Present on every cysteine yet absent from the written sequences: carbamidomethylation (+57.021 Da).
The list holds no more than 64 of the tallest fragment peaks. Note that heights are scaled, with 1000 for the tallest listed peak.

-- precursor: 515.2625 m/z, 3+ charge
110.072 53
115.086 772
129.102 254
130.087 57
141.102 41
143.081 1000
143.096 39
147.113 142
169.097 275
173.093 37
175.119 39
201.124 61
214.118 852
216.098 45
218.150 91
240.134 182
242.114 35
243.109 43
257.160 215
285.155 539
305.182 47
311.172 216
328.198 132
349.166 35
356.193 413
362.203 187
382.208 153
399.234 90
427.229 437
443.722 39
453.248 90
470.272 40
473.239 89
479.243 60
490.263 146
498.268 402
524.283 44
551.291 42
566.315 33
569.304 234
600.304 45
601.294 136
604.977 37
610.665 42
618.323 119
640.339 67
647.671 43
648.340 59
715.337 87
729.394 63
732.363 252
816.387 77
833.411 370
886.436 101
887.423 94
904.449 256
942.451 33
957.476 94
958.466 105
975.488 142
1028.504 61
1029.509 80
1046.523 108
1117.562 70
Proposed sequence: AAAAAAAAAATNQQGSAK
How sure: 0.90
Modifications: none
Elemental formula: C62H106N22O24
Calculated monoisotopic mass: 1542.7750 Da
Intensity explained: 84%
Source protein: F-box-like/WD repeat-containing protein TBL1XR1 (Tbl1xr1, Q8BHJ5)
Protein's organism: Mus musculus
Specificity: one end was not made by the enzyme
Assigned peaks:
  115.09 a2
  129.10 y1-H2O
  130.09 y1-NH3
  143.08 b2
  147.11 y1
  173.09 y4-NH3^2+
  201.12 y2-NH3
  214.12 b3
  216.10 int(TN)
  218.15 y2
  243.11 int(NQ)
  257.16 a4
  285.16 b4
  305.18 y3
  328.20 a5
  356.19 b5
  362.20 y4
  399.23 a6
  427.23 b6
  443.72 y9-H2O^2+
  470.27 a7
  473.24 y5-NH3
  479.24 y10-H2O^2+
  490.26 y5
  498.27 b7
  551.29 b8-H2O
  569.30 b8
  600.30 y6-H2O
  601.29 y6-NH3
  618.32 y6
  640.34 b9
  715.34 y7-NH3
  732.36 y7
  816.39 y8-NH3
  833.41 y8
  886.44 y9-H2O
  887.42 y9-NH3
  904.45 y9
  957.48 y10-H2O
  958.47 y10-NH3
  975.49 y10
  1028.50 y11-H2O
  1046.52 y11
  1117.56 y12

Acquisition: Sample organism: Mus musculus. Recorded for this sample: strain: Flp-In T-REx 293; material: cells; genotype: TBLR1 knockout; treatment: bait: wild-type TBLR1-mCherry. The digestion used trypsin. How were the ions fragmented? By HCD.